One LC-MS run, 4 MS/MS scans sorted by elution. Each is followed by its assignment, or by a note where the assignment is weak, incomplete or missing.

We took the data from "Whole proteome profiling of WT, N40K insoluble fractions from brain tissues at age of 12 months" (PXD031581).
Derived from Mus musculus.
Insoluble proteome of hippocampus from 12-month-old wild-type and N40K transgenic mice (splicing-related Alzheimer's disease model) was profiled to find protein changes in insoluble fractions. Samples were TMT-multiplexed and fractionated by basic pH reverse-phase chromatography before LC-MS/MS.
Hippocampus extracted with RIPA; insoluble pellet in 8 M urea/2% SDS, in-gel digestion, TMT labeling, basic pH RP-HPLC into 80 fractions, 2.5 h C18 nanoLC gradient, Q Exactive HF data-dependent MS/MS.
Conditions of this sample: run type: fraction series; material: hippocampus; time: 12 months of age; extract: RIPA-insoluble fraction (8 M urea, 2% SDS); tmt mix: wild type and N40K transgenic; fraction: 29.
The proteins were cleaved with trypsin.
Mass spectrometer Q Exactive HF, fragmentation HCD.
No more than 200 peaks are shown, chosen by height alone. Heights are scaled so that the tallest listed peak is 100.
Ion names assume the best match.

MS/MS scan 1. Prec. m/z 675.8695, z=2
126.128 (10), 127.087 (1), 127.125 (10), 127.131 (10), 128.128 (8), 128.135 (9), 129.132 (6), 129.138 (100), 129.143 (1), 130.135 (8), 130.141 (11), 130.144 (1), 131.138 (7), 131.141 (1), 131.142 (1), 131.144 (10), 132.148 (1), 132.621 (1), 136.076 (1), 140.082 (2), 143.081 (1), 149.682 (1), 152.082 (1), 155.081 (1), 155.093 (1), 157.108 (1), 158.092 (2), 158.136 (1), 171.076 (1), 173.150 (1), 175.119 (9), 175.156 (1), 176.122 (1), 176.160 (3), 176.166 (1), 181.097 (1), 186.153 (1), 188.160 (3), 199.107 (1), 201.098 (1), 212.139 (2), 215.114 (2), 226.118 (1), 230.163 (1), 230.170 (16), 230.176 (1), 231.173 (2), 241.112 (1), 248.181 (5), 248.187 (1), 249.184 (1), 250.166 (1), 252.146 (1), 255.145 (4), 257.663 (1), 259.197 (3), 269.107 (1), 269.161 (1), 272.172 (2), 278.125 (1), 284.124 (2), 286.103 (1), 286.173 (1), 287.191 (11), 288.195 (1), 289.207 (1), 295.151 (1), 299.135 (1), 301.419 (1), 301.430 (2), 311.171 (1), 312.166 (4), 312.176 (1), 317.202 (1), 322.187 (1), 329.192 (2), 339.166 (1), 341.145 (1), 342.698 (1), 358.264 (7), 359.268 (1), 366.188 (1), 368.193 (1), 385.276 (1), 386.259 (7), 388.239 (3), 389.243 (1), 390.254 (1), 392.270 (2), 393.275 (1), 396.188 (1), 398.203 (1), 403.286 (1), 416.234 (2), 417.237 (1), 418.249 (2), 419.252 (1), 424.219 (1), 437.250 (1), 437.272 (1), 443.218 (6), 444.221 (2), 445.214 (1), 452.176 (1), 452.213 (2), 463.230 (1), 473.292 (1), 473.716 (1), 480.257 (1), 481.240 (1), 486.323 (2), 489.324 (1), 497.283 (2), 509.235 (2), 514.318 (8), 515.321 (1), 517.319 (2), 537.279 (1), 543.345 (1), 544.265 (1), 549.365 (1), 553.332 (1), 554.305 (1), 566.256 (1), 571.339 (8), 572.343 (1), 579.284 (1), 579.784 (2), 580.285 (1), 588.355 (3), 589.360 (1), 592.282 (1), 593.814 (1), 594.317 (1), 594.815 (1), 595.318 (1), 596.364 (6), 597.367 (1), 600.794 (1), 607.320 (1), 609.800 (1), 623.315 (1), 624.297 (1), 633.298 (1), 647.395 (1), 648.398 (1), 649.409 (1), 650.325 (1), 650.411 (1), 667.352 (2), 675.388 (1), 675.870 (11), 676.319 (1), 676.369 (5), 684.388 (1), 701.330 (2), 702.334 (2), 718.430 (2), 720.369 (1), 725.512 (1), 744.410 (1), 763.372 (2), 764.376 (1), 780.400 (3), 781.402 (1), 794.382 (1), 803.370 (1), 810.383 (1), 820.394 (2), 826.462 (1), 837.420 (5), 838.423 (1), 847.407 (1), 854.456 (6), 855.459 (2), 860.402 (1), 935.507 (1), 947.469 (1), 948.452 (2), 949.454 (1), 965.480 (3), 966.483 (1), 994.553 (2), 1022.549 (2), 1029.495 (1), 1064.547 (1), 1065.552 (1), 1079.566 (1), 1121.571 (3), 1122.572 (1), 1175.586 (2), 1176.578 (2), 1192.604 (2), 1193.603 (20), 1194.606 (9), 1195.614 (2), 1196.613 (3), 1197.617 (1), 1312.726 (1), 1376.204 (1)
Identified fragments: no assignments
Leading candidate: no peptide assigned

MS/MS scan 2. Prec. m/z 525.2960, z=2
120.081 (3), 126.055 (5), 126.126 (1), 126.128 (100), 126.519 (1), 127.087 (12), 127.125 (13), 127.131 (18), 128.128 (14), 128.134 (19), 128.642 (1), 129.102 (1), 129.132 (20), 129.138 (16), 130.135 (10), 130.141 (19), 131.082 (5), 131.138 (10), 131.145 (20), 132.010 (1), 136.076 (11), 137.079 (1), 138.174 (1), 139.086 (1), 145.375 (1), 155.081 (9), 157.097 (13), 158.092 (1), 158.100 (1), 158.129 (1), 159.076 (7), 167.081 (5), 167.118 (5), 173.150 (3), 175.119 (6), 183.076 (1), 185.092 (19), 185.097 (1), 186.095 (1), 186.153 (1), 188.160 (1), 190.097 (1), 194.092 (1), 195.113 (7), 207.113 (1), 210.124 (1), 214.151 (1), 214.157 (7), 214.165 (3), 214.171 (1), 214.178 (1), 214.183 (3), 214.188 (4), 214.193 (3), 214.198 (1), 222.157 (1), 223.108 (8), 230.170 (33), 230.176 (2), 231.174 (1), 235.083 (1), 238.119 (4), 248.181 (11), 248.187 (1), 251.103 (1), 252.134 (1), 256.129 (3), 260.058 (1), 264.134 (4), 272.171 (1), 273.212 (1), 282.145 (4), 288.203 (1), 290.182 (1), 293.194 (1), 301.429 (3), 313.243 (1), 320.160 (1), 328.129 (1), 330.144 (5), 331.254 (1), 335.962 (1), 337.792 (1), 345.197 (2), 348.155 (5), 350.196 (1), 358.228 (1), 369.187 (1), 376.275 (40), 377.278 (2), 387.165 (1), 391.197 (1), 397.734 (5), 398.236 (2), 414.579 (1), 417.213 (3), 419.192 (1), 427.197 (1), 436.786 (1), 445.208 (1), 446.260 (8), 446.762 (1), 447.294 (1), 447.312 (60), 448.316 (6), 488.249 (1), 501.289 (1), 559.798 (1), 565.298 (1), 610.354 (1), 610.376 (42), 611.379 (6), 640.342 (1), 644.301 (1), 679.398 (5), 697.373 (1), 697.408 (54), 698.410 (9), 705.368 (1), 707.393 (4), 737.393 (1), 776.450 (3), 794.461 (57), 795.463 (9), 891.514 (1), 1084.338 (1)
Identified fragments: no assignments
Leading candidate: not identified

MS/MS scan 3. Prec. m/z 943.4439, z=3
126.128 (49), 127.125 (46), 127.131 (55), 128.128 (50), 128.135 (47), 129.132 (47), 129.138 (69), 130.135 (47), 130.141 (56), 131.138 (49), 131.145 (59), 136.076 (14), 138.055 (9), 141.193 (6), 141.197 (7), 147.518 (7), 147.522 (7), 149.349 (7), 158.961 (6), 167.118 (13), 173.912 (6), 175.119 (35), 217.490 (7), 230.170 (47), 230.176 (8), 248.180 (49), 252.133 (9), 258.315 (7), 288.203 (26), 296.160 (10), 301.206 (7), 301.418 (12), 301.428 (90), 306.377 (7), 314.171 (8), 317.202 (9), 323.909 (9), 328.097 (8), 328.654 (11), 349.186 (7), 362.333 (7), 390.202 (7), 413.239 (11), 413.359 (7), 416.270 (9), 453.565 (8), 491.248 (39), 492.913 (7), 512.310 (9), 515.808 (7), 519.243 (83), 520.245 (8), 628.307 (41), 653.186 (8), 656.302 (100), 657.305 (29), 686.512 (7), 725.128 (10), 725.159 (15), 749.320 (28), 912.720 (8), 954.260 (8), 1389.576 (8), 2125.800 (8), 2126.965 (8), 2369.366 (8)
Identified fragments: no assignments
Leading candidate: none found

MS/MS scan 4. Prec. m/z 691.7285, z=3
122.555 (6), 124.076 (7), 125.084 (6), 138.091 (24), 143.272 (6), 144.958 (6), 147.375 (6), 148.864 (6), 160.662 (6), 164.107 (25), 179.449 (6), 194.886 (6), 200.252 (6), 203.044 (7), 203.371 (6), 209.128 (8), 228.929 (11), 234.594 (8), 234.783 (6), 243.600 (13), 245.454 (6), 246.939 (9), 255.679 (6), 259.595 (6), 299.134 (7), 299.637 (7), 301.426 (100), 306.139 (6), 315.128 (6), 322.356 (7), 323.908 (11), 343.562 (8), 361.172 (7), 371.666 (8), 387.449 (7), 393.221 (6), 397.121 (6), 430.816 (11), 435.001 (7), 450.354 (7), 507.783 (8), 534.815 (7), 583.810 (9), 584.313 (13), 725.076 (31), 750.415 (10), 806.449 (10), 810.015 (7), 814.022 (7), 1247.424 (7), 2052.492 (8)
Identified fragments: no assignments
Leading candidate: none found